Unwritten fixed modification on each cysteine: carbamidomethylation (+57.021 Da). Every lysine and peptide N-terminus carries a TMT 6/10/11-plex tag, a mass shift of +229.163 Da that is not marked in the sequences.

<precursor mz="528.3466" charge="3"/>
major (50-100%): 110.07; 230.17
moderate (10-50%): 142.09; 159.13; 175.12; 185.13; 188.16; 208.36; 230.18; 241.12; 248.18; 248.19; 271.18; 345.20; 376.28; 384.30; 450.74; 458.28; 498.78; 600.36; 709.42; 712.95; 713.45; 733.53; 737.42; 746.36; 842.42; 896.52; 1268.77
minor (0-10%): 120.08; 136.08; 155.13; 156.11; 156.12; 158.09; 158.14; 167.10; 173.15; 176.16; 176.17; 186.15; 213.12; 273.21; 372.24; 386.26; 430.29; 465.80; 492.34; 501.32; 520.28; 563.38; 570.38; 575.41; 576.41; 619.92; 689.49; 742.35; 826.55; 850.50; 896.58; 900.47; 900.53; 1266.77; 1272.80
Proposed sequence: DIAAHIKK - 99%
Elemental formula: C64[13C]12H130N15[15N]3O17
Error: +0.3 ppm
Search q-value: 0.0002
Protein's organism: Homo sapiens
Residues the ladder does not order: none
Annotation: immonium H at 110.07, cleaved tag at 230.17, b1+ at 345.20, y1+ at 376.28, a2+ at 430.29, b2+ at 458.28, y4++ at 492.34, a3+ at 501.32, y6++ at 563.38, b4+ at 600.36, y7++ at 619.92, a5+ at 709.42, y2+ at 733.53, b5+ at 737.42, b6+ at 850.50

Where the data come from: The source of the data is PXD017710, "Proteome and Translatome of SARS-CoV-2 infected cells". This one is from Homo sapiens. Recorded for this sample: run type: fraction series; material: cells; fraction: 6. Digestion was done with trypsin. Mass spectrometer Q Exactive HF, fragmentation HCD.